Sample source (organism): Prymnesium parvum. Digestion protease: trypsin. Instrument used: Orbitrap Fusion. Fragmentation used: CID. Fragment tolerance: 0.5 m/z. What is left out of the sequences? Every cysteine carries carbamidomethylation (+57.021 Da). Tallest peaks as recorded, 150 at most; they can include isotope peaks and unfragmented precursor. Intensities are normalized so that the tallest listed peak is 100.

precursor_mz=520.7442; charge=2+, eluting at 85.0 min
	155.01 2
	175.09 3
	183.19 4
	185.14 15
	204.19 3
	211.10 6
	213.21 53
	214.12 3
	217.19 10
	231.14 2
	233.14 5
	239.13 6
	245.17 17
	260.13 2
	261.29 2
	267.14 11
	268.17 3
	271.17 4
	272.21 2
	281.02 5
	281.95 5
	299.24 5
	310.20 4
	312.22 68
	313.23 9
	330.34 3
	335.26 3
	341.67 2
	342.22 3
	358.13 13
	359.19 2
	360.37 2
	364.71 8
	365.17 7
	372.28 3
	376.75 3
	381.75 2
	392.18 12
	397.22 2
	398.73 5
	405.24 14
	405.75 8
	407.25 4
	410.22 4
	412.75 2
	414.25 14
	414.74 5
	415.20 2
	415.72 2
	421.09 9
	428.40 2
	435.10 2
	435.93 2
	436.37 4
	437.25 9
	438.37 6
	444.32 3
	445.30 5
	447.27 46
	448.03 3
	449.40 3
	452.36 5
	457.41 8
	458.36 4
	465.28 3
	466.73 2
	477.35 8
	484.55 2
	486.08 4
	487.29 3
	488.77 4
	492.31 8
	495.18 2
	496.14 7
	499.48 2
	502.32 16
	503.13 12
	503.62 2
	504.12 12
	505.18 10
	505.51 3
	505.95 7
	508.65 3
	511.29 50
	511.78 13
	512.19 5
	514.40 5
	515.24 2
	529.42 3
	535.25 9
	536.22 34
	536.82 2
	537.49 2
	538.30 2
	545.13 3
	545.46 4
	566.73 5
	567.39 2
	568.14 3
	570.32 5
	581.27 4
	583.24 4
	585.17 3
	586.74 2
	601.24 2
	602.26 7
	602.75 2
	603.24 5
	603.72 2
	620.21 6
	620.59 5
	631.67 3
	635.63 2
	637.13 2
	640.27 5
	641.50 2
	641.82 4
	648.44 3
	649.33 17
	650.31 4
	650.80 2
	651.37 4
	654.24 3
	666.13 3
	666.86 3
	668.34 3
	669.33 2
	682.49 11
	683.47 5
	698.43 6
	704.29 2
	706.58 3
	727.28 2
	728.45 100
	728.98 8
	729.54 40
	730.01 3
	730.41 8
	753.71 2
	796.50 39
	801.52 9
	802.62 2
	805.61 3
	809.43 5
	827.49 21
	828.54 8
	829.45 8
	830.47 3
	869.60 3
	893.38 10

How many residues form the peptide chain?
The peptide has 9 residues.

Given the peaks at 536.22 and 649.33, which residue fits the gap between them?
Gap of 113.11 observed, consistent with residue mass 113.08 for leucine or isoleucine (L/I).

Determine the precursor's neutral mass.
1039.474 Da = 2 × (m/z − 1.00728).

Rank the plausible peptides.
FPFLDGCGK
Est. probability: 99%

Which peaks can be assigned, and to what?
mz,ion
204.19,y2
217.19,a2
245.17,b2
392.18,b3
421.09,y4
447.27,y8++
511.29,prec-H2O++
536.22,y5
602.26,b5-H2O
649.33,y6
650.31,y6 iso1
796.50,y7
893.38,y8

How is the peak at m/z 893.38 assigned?
Peak at m/z 893.38, assigned y8: the last 8 residues (PFLDGCGK), charge 1+.